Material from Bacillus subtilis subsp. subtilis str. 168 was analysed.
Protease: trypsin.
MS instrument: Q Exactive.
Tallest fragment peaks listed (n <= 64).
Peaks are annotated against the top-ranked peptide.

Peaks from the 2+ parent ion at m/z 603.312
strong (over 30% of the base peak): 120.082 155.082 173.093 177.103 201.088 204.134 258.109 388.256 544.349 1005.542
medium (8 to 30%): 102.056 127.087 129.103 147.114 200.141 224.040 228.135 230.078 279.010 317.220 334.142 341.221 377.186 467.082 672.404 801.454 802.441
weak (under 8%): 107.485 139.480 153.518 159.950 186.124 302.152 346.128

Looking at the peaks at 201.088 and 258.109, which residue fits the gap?
The gap equals 57.021 and corresponds to glycine (G), which has a residue mass of 57.021.

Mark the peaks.
173.09 a2, 204.13 y2, 201.09 b2, 1005.54 y10, 258.11 b3, 388.26 y4, 120.08 immonium F, 544.35 y6, 129.10 y1-H2O, 801.45 y8, 228.14 internal GVA, 317.22 y3, 102.06 immonium E, 341.22 internal GVAL, 147.11 y1, 334.14 internal EGF, 672.40 y7, 186.12 y2-H2O

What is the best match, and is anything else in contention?
AEGFEQGVALGK
Confidence: almost certain, 99%
Close rivals: nothing close

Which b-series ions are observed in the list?
b2 and b3.